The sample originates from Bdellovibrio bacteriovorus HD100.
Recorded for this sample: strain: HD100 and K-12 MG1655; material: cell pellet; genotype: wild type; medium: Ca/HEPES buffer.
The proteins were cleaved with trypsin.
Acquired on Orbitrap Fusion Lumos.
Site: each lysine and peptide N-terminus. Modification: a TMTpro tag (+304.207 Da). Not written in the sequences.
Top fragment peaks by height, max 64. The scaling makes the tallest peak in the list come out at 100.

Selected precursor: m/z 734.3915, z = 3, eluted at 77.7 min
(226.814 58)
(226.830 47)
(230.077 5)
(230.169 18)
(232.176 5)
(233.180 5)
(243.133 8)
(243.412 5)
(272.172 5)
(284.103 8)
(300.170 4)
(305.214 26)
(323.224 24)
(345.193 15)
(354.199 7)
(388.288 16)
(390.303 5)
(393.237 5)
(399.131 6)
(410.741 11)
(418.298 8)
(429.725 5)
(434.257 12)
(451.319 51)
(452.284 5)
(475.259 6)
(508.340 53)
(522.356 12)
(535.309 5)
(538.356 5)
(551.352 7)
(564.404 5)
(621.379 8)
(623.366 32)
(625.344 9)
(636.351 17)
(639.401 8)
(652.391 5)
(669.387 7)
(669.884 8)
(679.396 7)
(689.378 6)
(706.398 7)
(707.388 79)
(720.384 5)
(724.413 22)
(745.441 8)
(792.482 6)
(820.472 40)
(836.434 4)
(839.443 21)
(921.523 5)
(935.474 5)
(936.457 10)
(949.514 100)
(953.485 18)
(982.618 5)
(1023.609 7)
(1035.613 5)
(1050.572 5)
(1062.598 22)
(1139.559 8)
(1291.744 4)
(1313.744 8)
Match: ETTALEIWNDTDGK, probability 99%
Modifications: only the fixed ones
Molecular formula: C84[13C]14H155N19[15N]4O33
Calculated monoisotopic mass: 2200.1509 Da
Error: +0.8 ppm
Explained intensity: 60%
Bond coverage: 13 of 13
Taxon: Bdellovibrio bacteriovorus
Residues the ladder does not order: none
Annotation:
  230.077 internal ND
  243.133 internal LE
  300.170 internal IW
  305.214 intact tag
  354.199 y4-17^2+
  434.257 b1
  451.319 y1
  508.340 y2
  535.309 b2
  623.366 y3
  636.351 b3
  679.396 a4
  689.378 b4-18
  706.398 y4-18
  707.388 b4
  724.413 y4
  792.482 a5
  820.472 b5
  839.443 y5
  921.523 a6
  935.474 y6-18
  936.457 y6-17
  949.514 b6
  953.485 y6
  1062.598 b7
  1139.559 y7